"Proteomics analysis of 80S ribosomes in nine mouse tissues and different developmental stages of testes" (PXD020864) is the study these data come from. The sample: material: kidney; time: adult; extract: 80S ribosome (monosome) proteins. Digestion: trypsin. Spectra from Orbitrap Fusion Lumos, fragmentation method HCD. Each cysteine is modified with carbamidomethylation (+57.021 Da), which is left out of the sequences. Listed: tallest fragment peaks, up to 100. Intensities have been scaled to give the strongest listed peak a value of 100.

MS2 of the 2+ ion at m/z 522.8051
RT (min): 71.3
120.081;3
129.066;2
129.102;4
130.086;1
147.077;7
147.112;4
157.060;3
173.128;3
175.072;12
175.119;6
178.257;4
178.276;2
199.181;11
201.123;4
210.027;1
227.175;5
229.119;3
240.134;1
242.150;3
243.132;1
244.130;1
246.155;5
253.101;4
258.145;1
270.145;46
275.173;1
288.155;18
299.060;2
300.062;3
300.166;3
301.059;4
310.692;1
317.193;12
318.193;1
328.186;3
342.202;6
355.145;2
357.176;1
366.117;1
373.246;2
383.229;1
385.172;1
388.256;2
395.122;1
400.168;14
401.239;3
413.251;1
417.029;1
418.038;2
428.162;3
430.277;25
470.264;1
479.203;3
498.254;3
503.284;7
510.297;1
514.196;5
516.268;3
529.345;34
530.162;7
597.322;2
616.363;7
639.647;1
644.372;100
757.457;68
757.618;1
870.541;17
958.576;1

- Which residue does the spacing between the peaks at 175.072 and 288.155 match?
  The residue mass of leucine or isoleucine (L/I) is 113.084, which matches the gap of 113.083.

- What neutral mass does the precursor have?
  The calculation (m/z − 1.00728) × 2 returns 1043.596 Da.

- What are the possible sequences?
  SSLLDVLAAR
ID confidence: 0.99

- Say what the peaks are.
  y1 +R = 175.119; y2 +A = 246.155; y3 +A = 317.193; y4 +L = 430.277; y5 +V = 529.345; y6 +D = 644.372; y7 +L = 757.457; y8 +L = 870.541; b2 +SS = 175.072; b3 +L = 288.155; b4 +L = 401.239; b5 +D = 516.268; y3-17 = 300.166; y4-17 = 413.251; b2-18 = 157.060; b3-18 = 270.145; b4-18 = 383.229; b5-18 = 498.254; b6-18 = 597.322; a2 = 147.077; a4 = 373.246; internal SL-28 = 173.128; internal LL-28 = 199.181; internal SL = 201.123; internal LL = 227.175; internal LD = 229.119; internal LDV = 328.186; internal LLD = 342.202

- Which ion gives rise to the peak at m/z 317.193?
  mz=317.193; ion=y3; description=the last 3 residues (AAR), charge 1+

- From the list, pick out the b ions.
  b2, b3, b4 and b5.

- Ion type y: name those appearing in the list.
  y1, y2, y3, y4, y5, y6, y7 and y8.